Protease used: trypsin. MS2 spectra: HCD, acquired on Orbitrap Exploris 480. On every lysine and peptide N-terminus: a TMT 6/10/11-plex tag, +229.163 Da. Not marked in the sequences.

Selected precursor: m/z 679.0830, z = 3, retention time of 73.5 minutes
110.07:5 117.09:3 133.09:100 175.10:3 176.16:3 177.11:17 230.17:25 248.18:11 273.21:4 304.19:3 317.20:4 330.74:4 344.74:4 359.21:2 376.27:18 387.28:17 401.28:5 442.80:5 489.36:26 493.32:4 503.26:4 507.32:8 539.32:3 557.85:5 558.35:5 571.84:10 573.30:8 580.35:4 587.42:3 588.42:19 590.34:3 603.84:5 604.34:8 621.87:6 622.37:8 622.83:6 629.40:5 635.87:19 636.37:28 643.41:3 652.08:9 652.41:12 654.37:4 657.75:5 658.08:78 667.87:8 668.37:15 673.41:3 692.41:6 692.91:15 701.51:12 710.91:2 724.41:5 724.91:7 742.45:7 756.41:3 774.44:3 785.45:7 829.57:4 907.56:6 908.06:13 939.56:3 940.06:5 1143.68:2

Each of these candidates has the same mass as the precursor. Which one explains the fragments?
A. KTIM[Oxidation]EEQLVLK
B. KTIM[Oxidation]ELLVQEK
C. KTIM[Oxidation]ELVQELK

A, KTIM[Oxidation]EEQLVLK.

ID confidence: high
Fragment assignments: tag ion 230.17, b2²⁺ 344.74, y1 376.27, b3²⁺ 401.28, y2 489.36, b5²⁺ 539.32, b1 587.42, y3 588.42, b6²⁺ 603.84, precursor-CH4SO³⁺ 657.75, b7²⁺ 667.87, precursor-NH3³⁺ 673.41, y10-CH4SO²⁺ 692.91, y4 701.51, b8²⁺ 724.41, y10²⁺ 724.91, y5 829.57